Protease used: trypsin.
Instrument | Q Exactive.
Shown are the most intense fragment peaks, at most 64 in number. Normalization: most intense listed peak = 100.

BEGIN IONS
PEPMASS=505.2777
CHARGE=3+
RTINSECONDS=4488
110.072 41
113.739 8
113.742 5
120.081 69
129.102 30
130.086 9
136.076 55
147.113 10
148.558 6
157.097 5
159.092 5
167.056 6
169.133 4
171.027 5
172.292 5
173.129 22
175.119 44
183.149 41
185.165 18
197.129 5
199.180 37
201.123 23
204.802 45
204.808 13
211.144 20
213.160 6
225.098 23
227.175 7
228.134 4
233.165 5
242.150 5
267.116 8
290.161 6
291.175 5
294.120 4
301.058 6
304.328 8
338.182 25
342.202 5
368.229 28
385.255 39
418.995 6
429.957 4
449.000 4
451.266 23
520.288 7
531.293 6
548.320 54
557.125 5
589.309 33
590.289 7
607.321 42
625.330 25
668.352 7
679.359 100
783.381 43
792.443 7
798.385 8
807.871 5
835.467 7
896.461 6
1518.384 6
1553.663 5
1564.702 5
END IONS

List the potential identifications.
HSILSSPIMYPLR - 0.99

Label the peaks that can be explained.
110.072 is imm. H, 136.076 is imm. Y, 173.129 is internal SI-CO, 175.119 is y1, 183.149 is internal PI-CO, 199.180 is internal IL-CO, 201.123 is internal SI, 211.144 is internal PI, 225.098 is b2, 227.175 is internal IL, 338.182 is b3, 368.229 is y3-NH3, 385.255 is y3, 451.266 is b4, 520.288 is b5-H2O, 531.293 is y4-NH3, 548.320 is y4, 607.321 is b6-H2O, 625.330 is b6, 679.359 is y5, 792.443 is y6, 835.467 is b8